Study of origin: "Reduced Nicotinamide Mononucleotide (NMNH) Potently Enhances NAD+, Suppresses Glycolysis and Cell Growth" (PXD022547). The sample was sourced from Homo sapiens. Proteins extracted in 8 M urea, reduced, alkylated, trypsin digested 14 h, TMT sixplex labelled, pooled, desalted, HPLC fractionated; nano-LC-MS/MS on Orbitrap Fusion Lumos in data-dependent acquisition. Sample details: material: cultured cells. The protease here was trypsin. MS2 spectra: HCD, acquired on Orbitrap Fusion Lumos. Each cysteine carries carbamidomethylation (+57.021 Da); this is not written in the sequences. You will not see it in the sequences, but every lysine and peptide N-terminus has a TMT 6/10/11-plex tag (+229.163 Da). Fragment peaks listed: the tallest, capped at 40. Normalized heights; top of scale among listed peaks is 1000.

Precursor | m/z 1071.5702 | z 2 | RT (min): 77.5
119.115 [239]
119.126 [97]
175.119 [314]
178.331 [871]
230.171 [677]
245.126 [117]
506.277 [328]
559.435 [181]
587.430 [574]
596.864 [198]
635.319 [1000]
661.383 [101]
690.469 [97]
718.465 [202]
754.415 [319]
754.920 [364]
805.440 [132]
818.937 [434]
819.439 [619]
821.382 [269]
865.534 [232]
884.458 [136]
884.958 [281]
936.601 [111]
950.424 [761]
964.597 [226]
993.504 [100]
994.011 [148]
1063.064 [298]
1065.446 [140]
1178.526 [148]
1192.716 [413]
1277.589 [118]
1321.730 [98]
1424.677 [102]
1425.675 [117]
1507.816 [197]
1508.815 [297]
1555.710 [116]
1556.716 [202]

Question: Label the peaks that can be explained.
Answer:
* 175.119 = y1
* 230.171 = tag ion
* 245.126 = y2-NH3
* 506.277 = y4
* 559.435 = a1
* 587.430 = b1
* 635.319 = y5
* 661.383 = b7²⁺
* 690.469 = a2
* 718.465 = b2
* 754.415 = b9²⁺
* 754.920 = b9²⁺+i
* 818.937 = b10²⁺
* 819.439 = b10²⁺+i
* 821.382 = y7
* 865.534 = b3
* 884.458 = b11²⁺
* 884.958 = b11²⁺+i
* 950.424 = y8
* 964.597 = b4
* 1063.064 = prec-NH3²⁺
* 1065.446 = y9
* 1178.526 = y10
* 1192.716 = b6
* 1277.589 = y11
* 1424.677 = y12
* 1425.675 = y12+i
* 1507.816 = b9
* 1508.815 = b9+i
* 1555.710 = y13
* 1556.716 = y13+i

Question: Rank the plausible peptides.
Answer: KMFVLDEADEMLSR (confidence 0.99)

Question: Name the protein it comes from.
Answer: Eukaryotic initiation factor 4A-I (EIF4A1, P60842), residues 177 to 190; it is shared, with other genes numbering 1.

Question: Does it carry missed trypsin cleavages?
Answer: 1: after K1.